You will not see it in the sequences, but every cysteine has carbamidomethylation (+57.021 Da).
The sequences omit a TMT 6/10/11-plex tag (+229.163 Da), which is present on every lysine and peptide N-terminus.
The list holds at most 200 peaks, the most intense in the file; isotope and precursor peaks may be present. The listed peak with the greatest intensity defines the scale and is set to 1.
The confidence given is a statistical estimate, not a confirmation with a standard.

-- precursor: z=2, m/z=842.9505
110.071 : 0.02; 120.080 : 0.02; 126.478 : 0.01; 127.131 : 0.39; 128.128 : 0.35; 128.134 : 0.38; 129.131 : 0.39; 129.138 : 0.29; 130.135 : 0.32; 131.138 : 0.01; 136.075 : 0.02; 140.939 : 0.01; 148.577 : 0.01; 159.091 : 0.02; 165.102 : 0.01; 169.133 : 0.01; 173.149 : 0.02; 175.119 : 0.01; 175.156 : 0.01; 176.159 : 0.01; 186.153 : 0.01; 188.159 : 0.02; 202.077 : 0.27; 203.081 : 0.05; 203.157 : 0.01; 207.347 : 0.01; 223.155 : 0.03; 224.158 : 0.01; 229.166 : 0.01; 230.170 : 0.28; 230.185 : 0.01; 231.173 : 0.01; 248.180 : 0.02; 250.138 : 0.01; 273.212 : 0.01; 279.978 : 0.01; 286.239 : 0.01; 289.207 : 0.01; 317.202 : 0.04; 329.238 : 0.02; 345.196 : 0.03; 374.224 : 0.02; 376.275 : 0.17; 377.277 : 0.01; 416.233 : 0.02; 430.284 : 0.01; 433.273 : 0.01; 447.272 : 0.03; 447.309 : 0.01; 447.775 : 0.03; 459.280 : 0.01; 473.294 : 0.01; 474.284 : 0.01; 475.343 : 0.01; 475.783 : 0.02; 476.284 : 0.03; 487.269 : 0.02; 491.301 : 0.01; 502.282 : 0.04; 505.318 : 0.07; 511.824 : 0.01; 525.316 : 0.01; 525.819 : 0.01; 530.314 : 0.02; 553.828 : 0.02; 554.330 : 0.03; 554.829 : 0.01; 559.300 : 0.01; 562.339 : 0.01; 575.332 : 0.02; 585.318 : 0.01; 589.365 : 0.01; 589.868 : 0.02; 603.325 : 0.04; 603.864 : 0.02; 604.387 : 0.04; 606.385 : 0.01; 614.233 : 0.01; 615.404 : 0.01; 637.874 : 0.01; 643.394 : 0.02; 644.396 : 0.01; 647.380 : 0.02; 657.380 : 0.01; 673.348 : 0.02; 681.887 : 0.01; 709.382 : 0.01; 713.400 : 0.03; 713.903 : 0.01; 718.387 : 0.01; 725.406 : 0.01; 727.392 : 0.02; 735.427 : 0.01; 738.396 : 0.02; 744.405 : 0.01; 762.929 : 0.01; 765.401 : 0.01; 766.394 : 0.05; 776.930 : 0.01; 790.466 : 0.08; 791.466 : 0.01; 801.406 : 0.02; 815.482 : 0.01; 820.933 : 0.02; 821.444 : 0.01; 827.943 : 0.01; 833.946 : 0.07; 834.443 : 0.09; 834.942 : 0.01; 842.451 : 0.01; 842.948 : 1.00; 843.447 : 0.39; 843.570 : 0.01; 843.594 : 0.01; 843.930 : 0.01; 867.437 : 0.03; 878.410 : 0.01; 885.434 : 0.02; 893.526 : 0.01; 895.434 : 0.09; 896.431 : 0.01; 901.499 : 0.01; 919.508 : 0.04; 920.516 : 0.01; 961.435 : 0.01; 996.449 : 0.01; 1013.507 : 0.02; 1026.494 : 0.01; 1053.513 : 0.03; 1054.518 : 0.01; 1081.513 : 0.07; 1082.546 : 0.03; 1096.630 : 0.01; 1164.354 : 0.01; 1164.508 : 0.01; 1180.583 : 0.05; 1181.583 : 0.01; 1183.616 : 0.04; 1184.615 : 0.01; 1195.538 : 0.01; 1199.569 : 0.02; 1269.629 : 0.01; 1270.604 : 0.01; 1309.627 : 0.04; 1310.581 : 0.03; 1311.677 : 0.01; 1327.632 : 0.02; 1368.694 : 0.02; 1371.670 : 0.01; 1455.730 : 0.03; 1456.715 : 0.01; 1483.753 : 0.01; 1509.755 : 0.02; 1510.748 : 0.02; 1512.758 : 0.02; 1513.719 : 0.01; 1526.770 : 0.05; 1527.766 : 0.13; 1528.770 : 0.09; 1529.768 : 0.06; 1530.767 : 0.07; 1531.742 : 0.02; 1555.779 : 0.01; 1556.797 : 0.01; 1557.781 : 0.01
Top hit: SGQTYEWVEK
ID confidence: 0.99
Mods: only the fixed ones
Chemical formula: C71[13C]8H119N15[15N]2O23
Calculated monoisotopic mass: 1683.8874 Da
Mass error: -0.6 ppm
Share of listed intensity explained: 69%
Source protein: ATP-dependent Clp protease proteolytic subunit (clpP, A0A0N0ZYY9)
Location: 189-198
Stretches of unproven order: none
Identified fragments:
127.131  reporter
128.128  reporter
128.134  reporter
129.131  reporter
129.138  reporter
130.135  reporter
131.138  reporter
136.075  imm(Y)
159.091  imm(W)
230.170  whole tag
231.173  whole tag iso1
289.207  a1
317.202  b1
374.224  b2
376.275  y1
377.277  y1 iso1
474.284  a3
502.282  b3
505.318  y2
575.332  a4
585.318  b4-H2O
603.325  b4
604.387  y3
738.396  a5
766.394  b5
790.466  y4
791.466  y4 iso1
833.946  p-H2O 2+
834.443  p-NH3 2+
834.942  p-NH3 2+ iso1
842.948  p 2+
843.447  p 2+ iso1
867.437  a6
878.410  b6-NH3
895.434  b6
896.431  b6 iso1
901.499  y5-H2O
919.508  y5
920.516  y5 iso1
1053.513  a7
1054.518  a7 iso1
1081.513  b7
1180.583  b8
1181.583  b8 iso1
1183.616  y7
1184.615  y7 iso1
1309.627  b9
1311.677  y8
1368.694  y9

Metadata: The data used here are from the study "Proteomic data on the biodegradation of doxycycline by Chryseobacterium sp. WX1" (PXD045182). The origin of the sample is Chryseobacterium sp. P567. Experimental condition: strain: WX1; material: cells; time: 24 h; medium: doxycycline degradation medium. For digestion, trypsin was used. Data were collected with HCD fragmentation on Orbitrap Exploris 480.